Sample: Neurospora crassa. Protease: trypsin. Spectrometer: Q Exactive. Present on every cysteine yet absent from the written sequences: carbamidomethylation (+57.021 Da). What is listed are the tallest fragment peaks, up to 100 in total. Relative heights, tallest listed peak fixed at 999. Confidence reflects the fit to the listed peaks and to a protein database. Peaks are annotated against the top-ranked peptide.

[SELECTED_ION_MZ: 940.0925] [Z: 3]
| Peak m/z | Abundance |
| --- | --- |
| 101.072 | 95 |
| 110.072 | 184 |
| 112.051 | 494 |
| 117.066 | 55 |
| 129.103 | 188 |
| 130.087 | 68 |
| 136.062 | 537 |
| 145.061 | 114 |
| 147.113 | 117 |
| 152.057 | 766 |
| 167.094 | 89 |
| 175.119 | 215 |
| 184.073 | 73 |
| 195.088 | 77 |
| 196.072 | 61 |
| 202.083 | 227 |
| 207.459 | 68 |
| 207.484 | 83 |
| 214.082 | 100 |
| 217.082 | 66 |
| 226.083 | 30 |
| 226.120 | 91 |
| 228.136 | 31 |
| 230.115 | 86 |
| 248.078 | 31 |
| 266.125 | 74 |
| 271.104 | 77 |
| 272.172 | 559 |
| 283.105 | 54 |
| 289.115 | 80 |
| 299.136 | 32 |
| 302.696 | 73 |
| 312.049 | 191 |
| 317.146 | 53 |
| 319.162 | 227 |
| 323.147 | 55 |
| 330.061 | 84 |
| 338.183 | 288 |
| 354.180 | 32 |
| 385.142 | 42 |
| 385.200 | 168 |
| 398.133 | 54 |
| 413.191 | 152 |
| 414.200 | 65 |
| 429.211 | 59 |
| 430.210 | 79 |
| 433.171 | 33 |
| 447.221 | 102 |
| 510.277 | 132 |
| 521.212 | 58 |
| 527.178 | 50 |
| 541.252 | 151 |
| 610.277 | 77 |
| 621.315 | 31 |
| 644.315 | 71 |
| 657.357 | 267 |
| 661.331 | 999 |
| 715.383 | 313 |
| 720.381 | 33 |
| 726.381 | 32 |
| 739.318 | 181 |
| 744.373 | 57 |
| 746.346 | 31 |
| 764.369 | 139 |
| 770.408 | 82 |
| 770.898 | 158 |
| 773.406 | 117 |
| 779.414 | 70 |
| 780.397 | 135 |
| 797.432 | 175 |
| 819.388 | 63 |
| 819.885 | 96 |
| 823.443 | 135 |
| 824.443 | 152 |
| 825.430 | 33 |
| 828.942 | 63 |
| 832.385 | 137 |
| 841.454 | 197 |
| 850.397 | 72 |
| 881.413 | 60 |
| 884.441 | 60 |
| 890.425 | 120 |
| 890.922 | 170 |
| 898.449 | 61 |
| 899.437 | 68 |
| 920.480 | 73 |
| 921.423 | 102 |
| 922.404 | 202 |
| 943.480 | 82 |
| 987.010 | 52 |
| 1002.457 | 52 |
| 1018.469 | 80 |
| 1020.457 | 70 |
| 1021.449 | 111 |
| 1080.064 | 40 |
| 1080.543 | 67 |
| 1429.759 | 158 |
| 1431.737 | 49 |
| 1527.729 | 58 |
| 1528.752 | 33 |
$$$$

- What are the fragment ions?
  147.113 = y1 +K, 319.162 = y3 +GD, 447.221 = y4 +Q, 657.357 = y6 +PL, 1018.469 = y9 +PPS(ph), 1527.729 = y13, 764.369 = y13^2, 145.061 = b2 +GS, 433.171 = b5 +SNS, 129.103 = y1-H2O, 130.087 = y1-NH3, 429.211 = y4-H2O, 726.381 = y7-H3PO4, 823.443 = y8-H3PO4, 920.480 = y9-H3PO4, 1429.759 = y13-H3PO4, 715.383 = y13-H3PO4^2, 779.414 = y14-H3PO4^2, 819.388 = y14-H2O^2, 819.885 = y14-NH3^2, 828.942 = y15-H3PO4^2, 987.010 = y18-H3PO4^2, 214.082 = b3-H2O, 117.066 = a2, 271.104 = internal-SSN-H2O, 289.115 = internal-SSN, 299.136 = internal-STQ-H2O, 317.146 = internal-STQ, 354.180 = internal-QPQ, 414.200 = internal-LQGD, 510.277 = internal-PQQR, 101.072 = immonium Q

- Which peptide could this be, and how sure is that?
  - GSSNSEADSTQVQPQQRPPS(ph)PLQGDK [99%]

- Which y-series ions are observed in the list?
  y1, y3, y4, y6, y9 and y13.

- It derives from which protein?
  Uncharacterized protein (NCU04102, Q1K6V4), residues 601 to 626.